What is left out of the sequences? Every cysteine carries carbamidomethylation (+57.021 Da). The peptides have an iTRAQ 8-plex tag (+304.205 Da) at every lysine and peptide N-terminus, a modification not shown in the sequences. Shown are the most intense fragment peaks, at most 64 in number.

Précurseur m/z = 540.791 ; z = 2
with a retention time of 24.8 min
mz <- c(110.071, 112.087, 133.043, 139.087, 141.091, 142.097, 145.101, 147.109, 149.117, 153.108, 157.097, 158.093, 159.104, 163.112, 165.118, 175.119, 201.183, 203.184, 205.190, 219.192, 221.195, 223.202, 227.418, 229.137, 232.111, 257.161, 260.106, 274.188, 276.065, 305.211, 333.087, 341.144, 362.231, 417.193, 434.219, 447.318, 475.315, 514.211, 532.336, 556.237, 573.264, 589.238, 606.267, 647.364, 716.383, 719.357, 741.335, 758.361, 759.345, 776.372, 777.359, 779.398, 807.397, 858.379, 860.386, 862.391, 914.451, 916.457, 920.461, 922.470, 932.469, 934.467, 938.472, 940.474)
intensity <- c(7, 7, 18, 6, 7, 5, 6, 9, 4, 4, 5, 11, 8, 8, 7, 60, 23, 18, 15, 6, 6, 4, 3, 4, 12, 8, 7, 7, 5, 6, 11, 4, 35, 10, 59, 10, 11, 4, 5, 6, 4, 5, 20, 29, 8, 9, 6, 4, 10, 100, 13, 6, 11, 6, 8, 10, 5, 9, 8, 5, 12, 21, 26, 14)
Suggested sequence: GIGDCVR [99%]
Elemental formula: C37[13C]7H77N14[15N]O14S
Calculated mass: 1079.5700 Da
Explained intensity: 42%
Protein: Tricarboxylate transport protein, mitochondrial (SLC25A1, A0A452ERX1)
Residues: 66-72
Protein's organism: Capra hircus
Peaks accounted for: 112.09 -> immonium R-17 | 133.04 -> immonium C(cam) | 158.09 -> y1-17 | 175.12 -> y1 | 257.16 -> y2-17 | 274.19 -> y2 | 305.21 -> tag ion | 333.09 -> int(GDC) | 362.23 -> b1 | 417.19 -> y3-17 | 434.22 -> y3 | 447.32 -> a2 | 475.32 -> b2 | 532.34 -> b3 | 589.24 -> y5-17 | 606.27 -> y5 | 647.36 -> b4 | 719.36 -> y6 | 779.40 -> a5 | 807.40 -> b5

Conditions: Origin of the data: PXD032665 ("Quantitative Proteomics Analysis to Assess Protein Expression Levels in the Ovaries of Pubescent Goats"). Biological source: Capra hircus. The sample: strain: Anhui white goat; material: ovary; itraq mix: prepubertal and pubertal ovaries. Enzyme: trypsin. Acquisition was done on Q Exactive HF.